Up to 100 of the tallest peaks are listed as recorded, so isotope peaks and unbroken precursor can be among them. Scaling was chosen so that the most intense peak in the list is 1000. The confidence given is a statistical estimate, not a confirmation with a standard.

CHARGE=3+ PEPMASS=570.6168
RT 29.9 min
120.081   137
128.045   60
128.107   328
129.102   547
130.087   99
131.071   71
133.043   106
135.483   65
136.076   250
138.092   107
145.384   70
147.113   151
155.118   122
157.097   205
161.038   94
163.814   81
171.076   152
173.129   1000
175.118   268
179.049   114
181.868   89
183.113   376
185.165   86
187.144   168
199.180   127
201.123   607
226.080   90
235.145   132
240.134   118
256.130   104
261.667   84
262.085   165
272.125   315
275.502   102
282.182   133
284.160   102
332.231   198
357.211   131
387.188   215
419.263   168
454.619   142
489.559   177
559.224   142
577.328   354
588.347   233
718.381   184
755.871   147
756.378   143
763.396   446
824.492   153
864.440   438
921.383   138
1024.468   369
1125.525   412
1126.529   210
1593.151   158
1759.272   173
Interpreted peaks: 129.102 is y1-18, 130.087 is y1-17, 133.043 is imm. C(cam), 147.113 is y1, 157.097 is int VG, 173.129 is a2, 183.113 is b2-18, 201.123 is b2, 262.085 is int TC(cam), 272.125 is int VGD, 282.182 is b3-18, 332.231 is y2, 357.211 is b4, 387.188 is int GDIT, 419.263 is y3, 577.328 is y5, 763.396 is y7, 864.440 is y8, 1024.468 is y9, 1125.525 is y10, 1126.529 is y10 M+1
Rank 1: VTVGDITC(cam)TGEGTSK(cam)K
Probability correct: 0.90
Lower-ranked matches: nothing close
Mods: carbamidomethylation on C8 and carbamidomethylation on K15; Chemical formula: C69H120N20O28S; Theoretical neutral mass: 1708.8302 Da; Mass error: -0.9 ppm; Backbone bonds with an ion: 10 of 15; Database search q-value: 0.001; Protein: Interferon-inducible double-stranded RNA-dependent protein kinase activator A (Prkra, Q9WTX2); Location: 70-85; Stretches of unproven order: V1-T2, V3-G4, D5-I6, G10-E11, G12-T13

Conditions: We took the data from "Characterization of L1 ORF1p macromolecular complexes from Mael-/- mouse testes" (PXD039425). Origin (species): Mus musculus. Experimental condition: strain: C57BL/6; material: testis extract; genotype: Mael knockout; time: 3 months of age; treatment: anti-ORF1p immunoprecipitation; extract: 300 mM KCl wash; rnase treatment: none. The peptides come from proteins digested with trypsin. MS/MS on Q Exactive, fragmentation by HCD.